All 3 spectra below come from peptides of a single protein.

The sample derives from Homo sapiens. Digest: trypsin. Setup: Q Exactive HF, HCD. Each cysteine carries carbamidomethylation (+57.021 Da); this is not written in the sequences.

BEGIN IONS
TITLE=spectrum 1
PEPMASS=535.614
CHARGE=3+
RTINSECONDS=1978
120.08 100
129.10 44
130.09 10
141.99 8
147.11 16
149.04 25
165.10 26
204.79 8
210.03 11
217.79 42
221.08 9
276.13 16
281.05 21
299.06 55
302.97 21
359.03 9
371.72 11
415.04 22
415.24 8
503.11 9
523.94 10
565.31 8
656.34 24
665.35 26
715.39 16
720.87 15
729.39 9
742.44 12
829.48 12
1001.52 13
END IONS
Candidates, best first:
* FQEAKGDSPQEKLK | 99%
Peak annotations:
m/z 120.08: Imm-F
m/z 129.10: y1-H2O
m/z 130.09: y1-NH3
m/z 147.11: y1
m/z 276.13: b2
m/z 371.72: y6(2+)
m/z 415.24: y7(2+)
m/z 565.31: y10(2+)
m/z 656.34: y12-H2O(2+)
m/z 665.35: y12(2+)
m/z 720.87: b13-H2O(2+)
m/z 729.39: y13(2+)
m/z 742.44: y6
m/z 829.48: y7
m/z 1001.52: y9

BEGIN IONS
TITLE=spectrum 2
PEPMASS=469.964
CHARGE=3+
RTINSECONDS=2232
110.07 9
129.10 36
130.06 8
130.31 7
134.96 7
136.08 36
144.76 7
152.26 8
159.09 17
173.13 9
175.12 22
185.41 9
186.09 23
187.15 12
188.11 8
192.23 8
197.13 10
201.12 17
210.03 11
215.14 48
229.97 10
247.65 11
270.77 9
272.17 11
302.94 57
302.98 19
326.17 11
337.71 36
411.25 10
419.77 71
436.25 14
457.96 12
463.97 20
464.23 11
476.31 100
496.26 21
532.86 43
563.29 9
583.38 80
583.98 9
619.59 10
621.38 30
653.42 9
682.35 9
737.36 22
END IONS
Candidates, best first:
* ELTLLGKPKRPR | 99%
Peak annotations:
m/z 175.12: y1
m/z 215.14: a2
m/z 272.17: y2
m/z 326.17: b3-H2O
m/z 411.25: y3-NH3
m/z 419.77: y7(2+)
m/z 463.97: parent-H2O(3+)
m/z 476.31: y8(2+)
m/z 532.86: y9(2+)
m/z 583.38: y10(2+)
m/z 653.42: y5

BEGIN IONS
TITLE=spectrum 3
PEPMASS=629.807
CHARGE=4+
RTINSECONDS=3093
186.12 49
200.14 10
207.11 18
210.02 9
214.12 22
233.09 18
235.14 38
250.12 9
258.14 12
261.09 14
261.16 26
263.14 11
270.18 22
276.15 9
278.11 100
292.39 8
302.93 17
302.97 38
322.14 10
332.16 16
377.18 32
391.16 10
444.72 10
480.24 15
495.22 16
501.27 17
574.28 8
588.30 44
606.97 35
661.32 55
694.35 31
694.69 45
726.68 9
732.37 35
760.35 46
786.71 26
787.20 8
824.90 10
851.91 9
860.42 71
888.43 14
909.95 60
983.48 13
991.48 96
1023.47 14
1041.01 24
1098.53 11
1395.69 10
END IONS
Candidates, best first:
* SAYNVYVAERFQEAKGDSPQEK | 99%
Peak annotations:
m/z 186.12: int(KG)
m/z 200.14: int(AK)
m/z 214.12: int(NV)
m/z 235.14: int(VY-CO)
m/z 250.12: int(YN-CO)
m/z 258.14: y2-H2O
m/z 263.14: int(VY)
m/z 276.15: y2
m/z 278.11: int(YN)
m/z 322.14: b3
m/z 377.18: int(YNV)
m/z 444.72: y8(2+)
m/z 480.24: y9(2+)
m/z 501.27: y4
m/z 588.30: y5
m/z 606.97: y16(3+)
m/z 661.32: y17(3+)
m/z 694.35: y18(3+)
m/z 694.69: y18(3+) iso1
m/z 732.37: y19(3+)
m/z 760.35: y7
m/z 786.71: y20(3+)
m/z 824.90: y14(2+)
m/z 851.91: y15-NH3(2+)
m/z 860.42: y15(2+)
m/z 888.43: y8
m/z 909.95: y16(2+)
m/z 991.48: y17(2+)
m/z 1041.01: y18(2+)

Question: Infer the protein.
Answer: Transcription factor A, mitochondrial (TFAM, Q00059).

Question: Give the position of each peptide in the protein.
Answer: ELTLLGKPKRPR (148-159), SAYNVYVAERFQEAKGDSPQEK (160-181), FQEAKGDSPQEKLK (170-183).

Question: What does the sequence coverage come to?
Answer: 15% coverage, from 36 of 246 residues.